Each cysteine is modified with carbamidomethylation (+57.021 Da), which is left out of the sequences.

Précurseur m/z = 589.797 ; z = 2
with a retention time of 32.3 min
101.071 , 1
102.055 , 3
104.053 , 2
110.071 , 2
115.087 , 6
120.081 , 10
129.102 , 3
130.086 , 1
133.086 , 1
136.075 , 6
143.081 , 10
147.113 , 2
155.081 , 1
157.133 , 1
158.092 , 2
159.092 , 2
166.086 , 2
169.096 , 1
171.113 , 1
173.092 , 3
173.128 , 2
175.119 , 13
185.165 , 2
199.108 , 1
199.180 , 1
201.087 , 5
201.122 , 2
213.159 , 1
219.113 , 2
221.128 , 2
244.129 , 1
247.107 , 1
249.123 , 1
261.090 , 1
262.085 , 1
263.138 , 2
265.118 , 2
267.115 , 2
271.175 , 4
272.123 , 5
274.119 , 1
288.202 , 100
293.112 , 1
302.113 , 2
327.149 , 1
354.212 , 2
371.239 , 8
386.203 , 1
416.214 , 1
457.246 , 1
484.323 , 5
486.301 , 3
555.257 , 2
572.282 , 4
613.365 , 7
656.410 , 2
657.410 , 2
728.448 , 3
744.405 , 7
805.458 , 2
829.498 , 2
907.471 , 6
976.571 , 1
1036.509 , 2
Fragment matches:
175.119 y1
371.239 y3
484.323 y4
613.365 y5
744.405 y6
907.471 y7
1036.509 y8
143.081 b2
272.123 b3
158.092 y1-NH3
354.212 y3-NH3
115.087 a2
244.129 a3
102.055 immonium E
104.053 immonium M
136.075 immonium Y
Proposed peptide: AAEYMEIPVR (prob. 99%)
Formula: C52H83N13O16S | Theoretical neutral mass: 1177.5801 Da | Bonds covered: 7 of 9 | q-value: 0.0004 | Residues the ladder does not order: P8-V9

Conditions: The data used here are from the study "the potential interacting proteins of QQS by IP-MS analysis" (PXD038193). The sample was taken from Arabidopsis thaliana. Experimental condition: material: anthers; time: flower stage 12-15; genotype: wild type; extract: anti-FLAG immunoprecipitation. The sample was digested using trypsin. Which instrument and fragmentation? LTQ and HCD.